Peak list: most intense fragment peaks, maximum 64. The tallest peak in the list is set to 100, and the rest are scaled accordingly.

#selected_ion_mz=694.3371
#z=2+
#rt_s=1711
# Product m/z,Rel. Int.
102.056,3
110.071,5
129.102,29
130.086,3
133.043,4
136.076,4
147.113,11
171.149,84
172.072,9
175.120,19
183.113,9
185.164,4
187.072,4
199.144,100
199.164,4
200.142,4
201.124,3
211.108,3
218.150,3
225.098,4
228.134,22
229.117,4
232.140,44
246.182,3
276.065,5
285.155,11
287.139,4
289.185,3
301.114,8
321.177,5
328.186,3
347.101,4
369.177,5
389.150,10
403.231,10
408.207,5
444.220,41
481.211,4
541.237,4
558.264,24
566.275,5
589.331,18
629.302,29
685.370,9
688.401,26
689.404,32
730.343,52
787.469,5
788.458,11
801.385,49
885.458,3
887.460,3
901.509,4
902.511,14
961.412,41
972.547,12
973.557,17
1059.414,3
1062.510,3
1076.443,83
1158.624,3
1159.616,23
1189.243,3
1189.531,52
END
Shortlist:
#1 VVIDC[+57.0215]ATANPDGR: 50%
#2 VVLDC[+57.0215]ATANPDGR: 50%
Assignments for the first candidate:
199.144,b2
171.149,a2
1076.443,y10
1189.531,y11
730.343,y7
801.385,y8
232.140,y2
444.220,y4
961.412,y9
629.302,y6
558.264,y5
175.120,y1
389.150,int(IDC[+57.0215])
276.065,int(DC[+57.0215])
347.101,int(DC[+57.0215]A)
541.237,y5-NH3
481.211,y9²⁺
229.117,int(ID)
133.043,imm. C(cam)
1059.414,y10-NH3
328.186,int(VID)
201.124,int(ID-CO)

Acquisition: Digest: trypsin. Instrument for these spectra: Q Exactive HF.